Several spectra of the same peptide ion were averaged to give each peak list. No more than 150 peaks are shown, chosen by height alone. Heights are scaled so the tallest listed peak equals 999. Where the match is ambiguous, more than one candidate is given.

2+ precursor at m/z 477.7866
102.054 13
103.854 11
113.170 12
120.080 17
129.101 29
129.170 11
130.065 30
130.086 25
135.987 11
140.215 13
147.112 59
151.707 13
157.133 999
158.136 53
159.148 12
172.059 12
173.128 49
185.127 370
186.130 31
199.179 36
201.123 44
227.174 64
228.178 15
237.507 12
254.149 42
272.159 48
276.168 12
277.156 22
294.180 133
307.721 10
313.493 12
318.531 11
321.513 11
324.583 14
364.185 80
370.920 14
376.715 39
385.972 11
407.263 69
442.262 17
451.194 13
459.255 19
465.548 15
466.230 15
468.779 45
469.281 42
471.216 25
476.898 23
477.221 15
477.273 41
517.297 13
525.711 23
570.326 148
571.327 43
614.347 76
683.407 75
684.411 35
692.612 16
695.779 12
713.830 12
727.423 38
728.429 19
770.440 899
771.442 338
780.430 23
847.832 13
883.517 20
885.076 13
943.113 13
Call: ALSLYLFK
Probability correct: 98%
PTMs: none
Monoisotopic mass: 953.5586 Da
Explained intensity: 84%
Bond coverage: 7 of 7
Peak identities: F immonium 120.080, y1-H2O 129.101, y1-NH3 130.086, y1 147.112, a2 157.133, a2 iso1 158.136, LS-CO internal 173.128, b2 185.127, b2 iso1 186.130, LS internal 201.123, b3-H2O 254.149, b3 272.159, y2-H2O 276.168, y2-NH3 277.156, y2 294.180, SLY internal 364.185, y6-H2O 2+ 376.715, y3 407.263, y7 2+ 442.262, p-H2O 2+ 468.779, p-H2O 2+ iso1 469.281, LSLY internal 477.273, y4 570.326, y4 iso1 571.327, y5 683.407, y5 iso1 684.411, y6 770.440, y6 iso1 771.442, y7 883.517

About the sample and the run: Biological source: Mus musculus. Fragmentation | HCD.